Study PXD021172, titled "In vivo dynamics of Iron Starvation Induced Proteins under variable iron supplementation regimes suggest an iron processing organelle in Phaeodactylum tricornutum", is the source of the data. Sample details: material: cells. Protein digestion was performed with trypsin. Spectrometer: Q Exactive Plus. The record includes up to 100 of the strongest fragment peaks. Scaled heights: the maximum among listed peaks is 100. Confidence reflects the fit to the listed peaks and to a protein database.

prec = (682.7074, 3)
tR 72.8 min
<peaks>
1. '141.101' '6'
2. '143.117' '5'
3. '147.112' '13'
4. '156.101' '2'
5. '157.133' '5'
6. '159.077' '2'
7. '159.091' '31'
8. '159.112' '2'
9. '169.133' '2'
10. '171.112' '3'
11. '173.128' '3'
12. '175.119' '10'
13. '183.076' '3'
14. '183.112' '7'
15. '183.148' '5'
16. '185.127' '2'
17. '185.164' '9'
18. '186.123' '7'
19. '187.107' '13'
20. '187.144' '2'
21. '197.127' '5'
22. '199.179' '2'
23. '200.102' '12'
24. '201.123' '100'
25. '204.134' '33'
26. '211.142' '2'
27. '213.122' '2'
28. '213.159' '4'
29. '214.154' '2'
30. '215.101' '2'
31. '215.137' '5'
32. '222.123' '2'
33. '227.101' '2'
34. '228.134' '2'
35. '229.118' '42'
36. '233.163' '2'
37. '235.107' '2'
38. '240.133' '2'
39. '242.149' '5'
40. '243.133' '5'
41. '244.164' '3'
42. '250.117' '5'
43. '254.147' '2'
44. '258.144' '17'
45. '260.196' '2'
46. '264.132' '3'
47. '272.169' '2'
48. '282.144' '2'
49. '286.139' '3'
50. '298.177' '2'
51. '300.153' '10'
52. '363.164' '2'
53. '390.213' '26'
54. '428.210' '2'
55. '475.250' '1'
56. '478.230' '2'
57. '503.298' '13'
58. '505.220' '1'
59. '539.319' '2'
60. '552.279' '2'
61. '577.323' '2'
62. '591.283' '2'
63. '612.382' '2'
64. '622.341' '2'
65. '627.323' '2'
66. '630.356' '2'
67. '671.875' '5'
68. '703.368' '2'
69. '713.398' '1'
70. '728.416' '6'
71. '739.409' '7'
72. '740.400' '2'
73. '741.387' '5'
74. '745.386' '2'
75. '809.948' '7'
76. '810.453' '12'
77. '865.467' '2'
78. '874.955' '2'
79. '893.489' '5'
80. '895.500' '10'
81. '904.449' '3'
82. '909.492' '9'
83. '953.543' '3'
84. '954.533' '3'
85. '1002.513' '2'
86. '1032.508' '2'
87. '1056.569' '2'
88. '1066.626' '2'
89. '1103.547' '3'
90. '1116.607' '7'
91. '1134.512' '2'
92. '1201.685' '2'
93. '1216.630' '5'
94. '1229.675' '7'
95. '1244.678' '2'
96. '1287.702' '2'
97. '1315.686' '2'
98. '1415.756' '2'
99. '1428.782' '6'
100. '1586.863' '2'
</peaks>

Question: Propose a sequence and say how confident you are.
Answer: DLAQYLVERQDLVLWGK
How sure: confident

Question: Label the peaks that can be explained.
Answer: 147.112 y1; 204.134 y2; 390.213 y3; 503.298 y4; 622.341 y10++; 671.875 y11++; 728.416 y12++; 809.948 y13++; 909.492 y15++; 229.118 b2; 300.153 b3; 428.210 b4; 1216.630 b10; 186.123 y2-H2O; 187.107 y2-NH3; 865.467 y14-NH3++; 282.144 b3-H2O; 201.123 a2; 157.133 internal LA-CO; 185.127 internal LA; 185.164 internal LV-CO; 200.102 internal AQ; 213.159 internal LV; 363.164 internal AQY; 159.091 immonium W; 810.453 y13++ iso1